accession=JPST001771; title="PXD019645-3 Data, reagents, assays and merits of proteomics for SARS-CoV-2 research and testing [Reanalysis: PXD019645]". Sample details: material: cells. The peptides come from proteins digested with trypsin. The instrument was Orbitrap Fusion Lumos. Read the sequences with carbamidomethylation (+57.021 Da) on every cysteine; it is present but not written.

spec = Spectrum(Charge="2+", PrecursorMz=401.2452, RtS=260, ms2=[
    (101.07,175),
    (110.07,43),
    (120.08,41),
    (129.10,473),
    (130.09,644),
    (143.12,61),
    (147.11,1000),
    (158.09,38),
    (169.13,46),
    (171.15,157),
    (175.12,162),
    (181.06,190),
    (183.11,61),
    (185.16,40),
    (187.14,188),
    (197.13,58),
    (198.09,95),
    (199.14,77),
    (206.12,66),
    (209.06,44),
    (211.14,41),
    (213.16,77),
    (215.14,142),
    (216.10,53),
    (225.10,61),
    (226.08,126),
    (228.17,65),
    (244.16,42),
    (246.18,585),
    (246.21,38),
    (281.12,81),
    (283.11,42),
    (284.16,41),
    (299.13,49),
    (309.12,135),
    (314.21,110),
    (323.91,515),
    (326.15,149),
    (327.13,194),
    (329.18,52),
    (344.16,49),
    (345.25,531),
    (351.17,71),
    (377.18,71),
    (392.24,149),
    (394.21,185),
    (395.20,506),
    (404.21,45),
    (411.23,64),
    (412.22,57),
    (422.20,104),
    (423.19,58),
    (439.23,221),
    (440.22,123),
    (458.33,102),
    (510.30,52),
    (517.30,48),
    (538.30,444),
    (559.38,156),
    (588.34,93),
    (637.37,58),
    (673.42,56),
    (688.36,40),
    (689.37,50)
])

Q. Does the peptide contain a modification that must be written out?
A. No reportable modification.

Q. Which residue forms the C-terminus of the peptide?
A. Lysine, symbol K.

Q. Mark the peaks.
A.
- y1+ +K, 147.11
- y2+ +V, 246.18
- y3+ +V, 345.25
- y4+ +I, 458.33
- y5+ +T, 559.38
- y6+ +N, 673.42
- b3+ +QNT, 344.16
- y1-H2O+, 129.10
- y1-NH3+, 130.09
- y2-H2O+, 228.17
- b2-H2O+, 225.10
- b2-NH3+, 226.08
- b3-H2O+, 326.15
- b3-NH3+, 327.13
- b4-H2O+, 439.23
- b5-H2O+, 538.30
- b6-H2O+, 637.37
- a1+, 101.07
- precursor-H2O++, 392.24
- internal-VV-CO, 171.15
- internal-IV-CO, 185.16
- internal-TI-CO, 187.14
- internal-TI-H2O, 197.13
- internal-NT-H2O, 198.09
- internal-VV, 199.14
- internal-IV, 213.16
- internal-TI, 215.14
- internal-NT, 216.10
- internal-TIV, 314.21
- internal-NTI, 329.18

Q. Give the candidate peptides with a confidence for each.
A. QNTIVVK, confident

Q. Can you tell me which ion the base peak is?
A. You are looking at y1+ at m/z 147.11, which corresponds to the last residue (K), charge 1+.

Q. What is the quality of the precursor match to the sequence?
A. Theory gives m/z 401.2451; the error is then +0.3 ppm.

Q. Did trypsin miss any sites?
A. Count: 0.

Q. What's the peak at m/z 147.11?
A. m/z: 147.11 | Ion: y1+ | Description: the last residue (K), charge 1+